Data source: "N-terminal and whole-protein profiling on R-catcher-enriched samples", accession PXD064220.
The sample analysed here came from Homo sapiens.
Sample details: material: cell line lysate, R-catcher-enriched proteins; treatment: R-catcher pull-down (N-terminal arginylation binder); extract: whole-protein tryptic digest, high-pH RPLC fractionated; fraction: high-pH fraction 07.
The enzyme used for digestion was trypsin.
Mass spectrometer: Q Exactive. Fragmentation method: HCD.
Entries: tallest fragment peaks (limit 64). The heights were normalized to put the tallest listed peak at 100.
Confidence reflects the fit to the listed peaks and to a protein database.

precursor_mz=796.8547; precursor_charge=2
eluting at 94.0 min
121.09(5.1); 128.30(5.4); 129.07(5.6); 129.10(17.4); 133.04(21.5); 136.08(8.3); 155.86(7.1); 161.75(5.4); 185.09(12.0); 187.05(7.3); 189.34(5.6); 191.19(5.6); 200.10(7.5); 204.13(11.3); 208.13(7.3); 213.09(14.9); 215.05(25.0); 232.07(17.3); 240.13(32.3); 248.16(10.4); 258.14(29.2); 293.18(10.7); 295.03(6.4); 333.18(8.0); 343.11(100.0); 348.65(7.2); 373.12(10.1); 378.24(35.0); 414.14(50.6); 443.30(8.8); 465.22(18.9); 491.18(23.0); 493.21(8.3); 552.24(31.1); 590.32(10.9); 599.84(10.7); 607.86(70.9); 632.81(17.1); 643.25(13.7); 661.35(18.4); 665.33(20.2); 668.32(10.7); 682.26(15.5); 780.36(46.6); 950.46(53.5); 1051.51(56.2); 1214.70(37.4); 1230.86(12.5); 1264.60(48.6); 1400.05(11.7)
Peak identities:
* 248.16 = y2 +TK
* 465.22 = y4 +GC[+57.0215]
* 552.24 = y5 +S
* 665.33 = y6 +L
* 780.36 = y7 +D
* 950.46 = y9 +GI
* 1051.51 = y10 +T
* 215.05 = b2 +C[+39.9949]A
* 343.11 = b3 +Q
* 414.14 = b4 +A
* 643.25 = b6 +QT
* 129.10 = y1-H2O
* 682.26 = b7-H2O
* 187.05 = a2
* 200.10 = int AQ
* 240.13 = int LSG-H2O
* 258.14 = int LSG
* 133.04 = C(cam) immonium
Best match: C[+39.9949]AQAQTGIDLSGC[+57.0215]TK (0.75) / another sequence or form (0.25)
Observed mass: 1591.695 Da